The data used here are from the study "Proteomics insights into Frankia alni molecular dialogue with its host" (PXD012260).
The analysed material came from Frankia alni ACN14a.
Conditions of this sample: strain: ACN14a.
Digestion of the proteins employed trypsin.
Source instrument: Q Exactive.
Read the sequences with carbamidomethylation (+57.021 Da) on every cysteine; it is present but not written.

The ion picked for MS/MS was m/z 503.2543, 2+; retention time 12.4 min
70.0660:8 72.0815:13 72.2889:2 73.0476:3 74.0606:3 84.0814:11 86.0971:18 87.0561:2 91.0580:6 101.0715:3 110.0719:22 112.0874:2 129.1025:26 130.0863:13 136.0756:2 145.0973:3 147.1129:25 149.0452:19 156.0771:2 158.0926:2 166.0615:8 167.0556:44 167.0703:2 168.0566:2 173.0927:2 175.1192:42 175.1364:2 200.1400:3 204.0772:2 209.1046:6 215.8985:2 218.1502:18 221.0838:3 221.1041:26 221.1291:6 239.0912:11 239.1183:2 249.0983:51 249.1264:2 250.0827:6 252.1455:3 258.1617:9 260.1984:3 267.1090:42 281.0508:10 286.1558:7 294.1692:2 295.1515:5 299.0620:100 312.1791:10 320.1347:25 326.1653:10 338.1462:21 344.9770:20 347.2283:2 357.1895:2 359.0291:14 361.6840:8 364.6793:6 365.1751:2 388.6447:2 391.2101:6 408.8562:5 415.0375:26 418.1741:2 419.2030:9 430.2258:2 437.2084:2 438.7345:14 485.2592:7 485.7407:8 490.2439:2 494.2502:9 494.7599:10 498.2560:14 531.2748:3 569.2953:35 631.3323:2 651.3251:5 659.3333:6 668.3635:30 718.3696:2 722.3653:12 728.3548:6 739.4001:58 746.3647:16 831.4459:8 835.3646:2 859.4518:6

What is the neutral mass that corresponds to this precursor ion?
In daltons, 1004.494, from (m/z − 1.00728) × 2.

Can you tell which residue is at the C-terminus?
Residue: arginine (R).

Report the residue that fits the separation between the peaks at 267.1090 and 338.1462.
Gap of 71.0372 observed, consistent with residue mass 71.0371 for alanine (A).

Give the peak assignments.
- 175.1192: y1
- 312.1791: y2
- 498.2560: y3
- 569.2953: y4
- 668.3635: y5
- 739.4001: y6
- 438.7345: y7 2+
- 267.1090: b2
- 338.1462: b3
- 158.0926: y1-NH3
- 294.1692: y2-H2O
- 295.1515: y2-NH3
- 249.0983: b2-H2O
- 320.1347: b3-H2O
- 419.2030: b4-H2O
- 490.2439: b5-H2O
- 494.2502: p-H2O 2+
- 209.1046: int(HA)
- 357.1895: int(VAW)
- 72.0815: imm(V)
- 110.0719: imm(H)
- 112.0874: imm(R-NH3)

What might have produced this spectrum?
EHAVAWHR - 0.99

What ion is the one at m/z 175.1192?
Ion: y1. m/z: 175.1192. Corresponds to the last residue (R), charge 1+.

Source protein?
2-oxoisovalerate dehydrogenase subunit alpha (FRAAL4280, Q0RHV1), residues 95 to 102.